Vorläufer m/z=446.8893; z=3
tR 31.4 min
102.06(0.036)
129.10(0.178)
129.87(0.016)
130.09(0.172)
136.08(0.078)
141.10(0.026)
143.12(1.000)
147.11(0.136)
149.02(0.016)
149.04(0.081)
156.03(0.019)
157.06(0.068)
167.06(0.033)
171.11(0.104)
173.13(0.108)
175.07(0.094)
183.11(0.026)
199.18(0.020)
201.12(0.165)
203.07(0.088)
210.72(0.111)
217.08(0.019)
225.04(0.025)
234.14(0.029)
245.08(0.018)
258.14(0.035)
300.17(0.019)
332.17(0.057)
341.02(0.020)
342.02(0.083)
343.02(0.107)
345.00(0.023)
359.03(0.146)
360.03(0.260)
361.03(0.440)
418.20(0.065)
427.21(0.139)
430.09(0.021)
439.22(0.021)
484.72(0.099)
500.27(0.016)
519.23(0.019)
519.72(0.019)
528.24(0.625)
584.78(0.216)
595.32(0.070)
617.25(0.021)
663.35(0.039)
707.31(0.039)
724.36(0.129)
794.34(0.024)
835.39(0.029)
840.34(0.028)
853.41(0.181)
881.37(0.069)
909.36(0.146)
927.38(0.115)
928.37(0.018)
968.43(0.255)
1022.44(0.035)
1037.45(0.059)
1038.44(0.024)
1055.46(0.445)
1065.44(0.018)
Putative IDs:
1. GLISDEERYEK	high
Chemical formula: C57H91N15O22
Calculated monoisotopic mass: 1337.6463 Da
Mass error: -0.2 ppm
Matched intensity: 68%
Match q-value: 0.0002
Taxon: Clostridioides difficile
Order not fixed by the main ion series: G1-L2, Y9-E10
Annotated peaks: 143.12 (a2) | 528.24 (y8++) | 1055.46 (y8) | 968.43 (y7) | 584.78 (y9++) | 853.41 (y6) | 129.10 (y1-H2O) | 130.09 (y1-NH3) | 201.12 (internal IS) | 427.21 (y6++) | 147.11 (y1) | 724.36 (y5) | 173.13 (internal IS-CO) | 171.11 (b2) | 484.72 (y7++) | 175.07 (internal SD-CO) | 203.07 (internal SD) | 136.08 (imm Y) | 595.32 (y4) | 418.20 (y6-H2O++) | 1037.45 (y8-H2O) | 102.06 (imm E) | 258.14 (y2-H2O) | 835.39 (y6-H2O) | 183.11 (internal IS-H2O) | 1038.44 (y8-NH3) | 439.22 (y3) | 217.08 (internal DE-CO) | 519.23 (y8-H2O++) | 519.72 (y8-NH3++) | 245.08 (internal DE)

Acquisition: This sample is of Clostridioides difficile 630 origin. Experimental condition: strain: 630; material: spores; extract: total spore proteins, urea 8 M. The digesting enzyme was trypsin. The fragmentation method was HCD, and the measurements were made on Q Exactive HF.